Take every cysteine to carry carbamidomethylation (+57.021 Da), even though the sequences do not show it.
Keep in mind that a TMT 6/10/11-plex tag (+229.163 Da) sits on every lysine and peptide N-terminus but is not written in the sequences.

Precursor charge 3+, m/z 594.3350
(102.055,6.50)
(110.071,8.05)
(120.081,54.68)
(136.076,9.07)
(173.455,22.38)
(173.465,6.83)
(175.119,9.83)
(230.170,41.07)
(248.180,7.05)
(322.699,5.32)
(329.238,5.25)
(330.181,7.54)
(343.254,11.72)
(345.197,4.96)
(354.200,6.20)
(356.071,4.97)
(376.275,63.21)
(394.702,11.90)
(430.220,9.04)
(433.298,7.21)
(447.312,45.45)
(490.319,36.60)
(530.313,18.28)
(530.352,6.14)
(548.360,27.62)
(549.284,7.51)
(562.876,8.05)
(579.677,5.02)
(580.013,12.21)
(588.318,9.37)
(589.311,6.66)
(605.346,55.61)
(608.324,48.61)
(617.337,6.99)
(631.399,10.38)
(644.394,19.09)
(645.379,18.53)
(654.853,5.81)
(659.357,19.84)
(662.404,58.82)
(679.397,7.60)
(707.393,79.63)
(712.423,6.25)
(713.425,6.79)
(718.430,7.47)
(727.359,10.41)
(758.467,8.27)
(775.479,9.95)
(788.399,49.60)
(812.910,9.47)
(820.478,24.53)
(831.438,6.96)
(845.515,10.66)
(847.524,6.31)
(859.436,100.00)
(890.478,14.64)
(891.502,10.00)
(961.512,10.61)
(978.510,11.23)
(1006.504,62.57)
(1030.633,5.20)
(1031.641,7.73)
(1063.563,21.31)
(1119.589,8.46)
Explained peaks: y1 = 376.275, y2 = 447.312, y3 = 548.360, y4 = 662.404, b3 = 530.313, b4 = 659.357, b5 = 788.399, b6 = 859.436, b7 = 1006.504, b8 = 1119.589, y3-H2O = 530.352, y4-H2O = 644.394, y4-NH3 = 645.379, y4-H2O(2+) = 322.699, y5-NH3 = 758.467, y9-H2O(2+) = 617.337, a6 = 831.438, a7 = 978.510, Imm-E = 102.055, Imm-F = 120.081, cleaved tag = 230.170
Possible identities: {"SNVEEAFINTAK": "high"}
Modified residues: only the fixed ones
Chemical formula: C73[13C]8H131N17[15N]2O25
Protein: Ras-related protein Rab-2A (RAB2A, P61019)
Location: 154-165
Organism: Homo sapiens
Order not fixed by the main ion series: S1-V3

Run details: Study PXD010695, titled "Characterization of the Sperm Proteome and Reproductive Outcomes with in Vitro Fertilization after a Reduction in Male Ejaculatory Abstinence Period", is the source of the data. The material is from Homo sapiens. Conditions of this sample: material: sperm from semen; clinical group: normal. The enzyme used for digestion was trypsin. Data were collected with HCD fragmentation on Orbitrap Fusion.